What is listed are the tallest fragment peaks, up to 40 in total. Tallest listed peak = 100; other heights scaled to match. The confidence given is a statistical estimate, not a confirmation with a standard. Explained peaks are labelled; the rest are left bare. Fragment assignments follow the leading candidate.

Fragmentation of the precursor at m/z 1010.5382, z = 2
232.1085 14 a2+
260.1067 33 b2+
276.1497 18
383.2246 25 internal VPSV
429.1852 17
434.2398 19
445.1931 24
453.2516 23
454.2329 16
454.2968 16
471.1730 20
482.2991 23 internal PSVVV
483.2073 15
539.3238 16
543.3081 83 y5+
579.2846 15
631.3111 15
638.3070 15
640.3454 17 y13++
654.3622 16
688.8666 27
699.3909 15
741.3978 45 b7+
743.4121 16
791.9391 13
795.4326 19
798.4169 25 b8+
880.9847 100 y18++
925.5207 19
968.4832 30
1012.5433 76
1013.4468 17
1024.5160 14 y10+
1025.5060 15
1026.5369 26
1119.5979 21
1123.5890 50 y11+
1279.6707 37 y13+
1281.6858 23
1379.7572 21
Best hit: C[+57.0215]VPSVVVGVVGMGHVPGIEK
Est. probability: 0.90
Not ruled out: none in contention
Modified residues: carbamidomethylation on C1
Chemical formula: C89H150N24O25S2
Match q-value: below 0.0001
Protein: TraB domain-containing protein (TRABD, Q9H4I3)
Location: 287-306
Measured neutral mass: 2019.062 Da

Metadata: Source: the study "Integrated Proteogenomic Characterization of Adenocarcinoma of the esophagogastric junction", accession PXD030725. Taxonomy: Homo sapiens. Conditions of this sample: material: esophagogastric junction tissue. Proteins were subjected to digestion with trypsin. Instrument: autoflex.